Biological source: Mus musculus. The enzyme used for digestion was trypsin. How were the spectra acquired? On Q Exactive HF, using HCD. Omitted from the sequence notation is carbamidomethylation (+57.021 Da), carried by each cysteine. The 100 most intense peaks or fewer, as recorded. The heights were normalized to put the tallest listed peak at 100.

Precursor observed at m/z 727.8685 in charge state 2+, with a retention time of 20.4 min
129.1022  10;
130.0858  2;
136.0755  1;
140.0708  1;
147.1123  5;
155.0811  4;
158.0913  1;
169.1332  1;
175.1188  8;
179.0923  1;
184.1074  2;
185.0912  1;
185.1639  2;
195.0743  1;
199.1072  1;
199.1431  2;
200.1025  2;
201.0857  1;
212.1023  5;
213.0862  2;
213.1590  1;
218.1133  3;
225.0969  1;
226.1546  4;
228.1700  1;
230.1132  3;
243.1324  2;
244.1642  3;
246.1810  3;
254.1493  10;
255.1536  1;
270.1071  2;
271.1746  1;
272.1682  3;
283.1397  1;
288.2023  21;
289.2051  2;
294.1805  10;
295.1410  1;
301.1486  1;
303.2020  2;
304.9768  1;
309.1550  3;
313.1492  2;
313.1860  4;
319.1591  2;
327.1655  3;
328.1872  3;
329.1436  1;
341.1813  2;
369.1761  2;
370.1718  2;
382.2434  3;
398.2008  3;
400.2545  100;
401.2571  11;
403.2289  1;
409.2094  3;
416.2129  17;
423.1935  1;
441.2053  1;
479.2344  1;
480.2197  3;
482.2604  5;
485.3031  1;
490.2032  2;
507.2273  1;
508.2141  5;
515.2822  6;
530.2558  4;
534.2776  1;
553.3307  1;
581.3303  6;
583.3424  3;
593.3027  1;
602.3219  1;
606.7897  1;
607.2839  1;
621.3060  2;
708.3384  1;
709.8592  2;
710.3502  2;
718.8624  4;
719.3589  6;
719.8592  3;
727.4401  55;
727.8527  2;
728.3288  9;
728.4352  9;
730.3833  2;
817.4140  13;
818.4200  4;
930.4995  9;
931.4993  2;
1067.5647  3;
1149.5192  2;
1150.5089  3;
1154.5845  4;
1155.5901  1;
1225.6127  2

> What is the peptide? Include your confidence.
- QTASHLSQQADLR: 0.99

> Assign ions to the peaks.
{"158.0913": "y(1)-NH3", "175.1188": "y(1)", "212.1023": "b(2)-H2O", "213.0862": "b(2)-NH3", "230.1132": "b(2)", "271.1746": "y(2)-NH3", "283.1397": "b(3)-H2O", "288.2023": "y(2)", "289.2051": "y(2) M+1", "301.1486": "b(3)", "370.1718": "b(4)-H2O", "403.2289": "y(3)", "409.2094": "y(7)^2", "507.2273": "b(5)-H2O", "508.2141": "b(5)-NH3", "534.2776": "y(9)^2", "602.3219": "y(5)", "718.8624": "precursor-H2O^2", "719.3589": "precursor-NH3^2", "719.8592": "precursor-NH3^2 M+1", "730.3833": "y(6)", "817.4140": "y(7)", "818.4200": "y(7) M+1", "930.4995": "y(8)", "931.4993": "y(8) M+1", "1067.5647": "y(9)", "1149.5192": "b(11)-H2O", "1150.5089": "b(11)-NH3", "1154.5845": "y(10)", "1155.5901": "y(10) M+1"}

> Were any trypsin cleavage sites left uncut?
None were missed.